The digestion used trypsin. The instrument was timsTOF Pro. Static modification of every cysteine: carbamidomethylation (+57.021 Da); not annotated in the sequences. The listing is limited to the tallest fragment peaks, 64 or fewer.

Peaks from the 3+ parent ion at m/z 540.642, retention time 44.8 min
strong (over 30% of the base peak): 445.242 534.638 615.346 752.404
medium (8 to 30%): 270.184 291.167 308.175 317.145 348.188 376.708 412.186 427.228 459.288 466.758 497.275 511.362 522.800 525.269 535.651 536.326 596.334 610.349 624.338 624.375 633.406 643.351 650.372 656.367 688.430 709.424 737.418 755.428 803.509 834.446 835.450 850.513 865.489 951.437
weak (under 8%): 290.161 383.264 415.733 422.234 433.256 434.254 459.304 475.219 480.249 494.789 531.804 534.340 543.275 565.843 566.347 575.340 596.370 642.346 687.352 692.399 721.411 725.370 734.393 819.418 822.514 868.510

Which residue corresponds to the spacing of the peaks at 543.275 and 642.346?
The spacing of 99.071 matches valine (V), whose residue mass is 99.068.

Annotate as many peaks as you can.
y(3): 291.17
y(7)(2+): 308.18
y(4): 348.19
y(8)(2+): 376.71
internal GIVL: 383.26
b(4)-H2O: 412.19
y(5)-H2O: 427.23
y(9)(2+): 433.26
y(5): 445.24
y(14)(3+): 459.29
b(10)-H2O(2+): 522.80
b(5)-H2O: 525.27
b(10)(2+): 531.80
prec-H2O(3+): 534.64
b(5): 543.28
y(7): 615.35
b(6)-H2O: 624.34
y(13)(2+): 624.38
b(6): 642.35
b(13)-H2O(2+): 656.37
y(14)(2+): 688.43
y(8)-H2O: 734.39
b(15)(2+): 737.42
y(8): 752.40
b(7): 755.43
b(8)-H2O: 850.51
y(9): 865.49
b(8): 868.51

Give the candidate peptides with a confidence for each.
EDKGIVLLHGIPGSGK (prob. 0.99)